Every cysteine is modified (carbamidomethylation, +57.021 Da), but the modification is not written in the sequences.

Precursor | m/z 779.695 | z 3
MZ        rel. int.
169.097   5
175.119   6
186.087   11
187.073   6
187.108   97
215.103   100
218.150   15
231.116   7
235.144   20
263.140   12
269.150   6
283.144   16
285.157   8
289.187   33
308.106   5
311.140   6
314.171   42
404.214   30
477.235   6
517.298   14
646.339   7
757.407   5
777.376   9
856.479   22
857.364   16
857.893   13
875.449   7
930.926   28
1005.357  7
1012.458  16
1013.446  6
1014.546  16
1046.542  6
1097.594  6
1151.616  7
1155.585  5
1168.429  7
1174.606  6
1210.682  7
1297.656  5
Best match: DVVYFCADDTHGTPIELN(+0.98)AAK 0.99
Calculated mass: 2336.0631 Da; Explained intensity: 78%; Bond coverage: 12 of 20; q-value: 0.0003; Neutral mass: 2336.063 Da; Stretches of unproven order: D1-V2, F5-C6, A7-T10, G12-T13, P14-I15, A20-K21
Labelled peaks: b2 at 215.103; a2 at 187.108; b3 at 314.171; y3 at 289.187; y4 at 404.214; y17^2+ at 930.926; y8 at 856.479; int(VY-CO) at 235.144; y10 at 1014.546; y18^2+ at 1012.458; int(YF-CO) at 283.144; y2 at 218.150; y5 at 517.298; int(VY) at 263.140; y15^2+ at 777.376; y11 at 1151.616; y6 at 646.339; int(YF) at 311.140; int(AD) at 187.073; b4 at 477.235; int(FC) at 308.106

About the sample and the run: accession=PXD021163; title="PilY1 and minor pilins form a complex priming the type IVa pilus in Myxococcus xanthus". Biological source: Myxococcus xanthus DK 1622. Sample conditions: strain: DK1622 derivative. Protease used: trypsin. Acquisition was done on Q Exactive.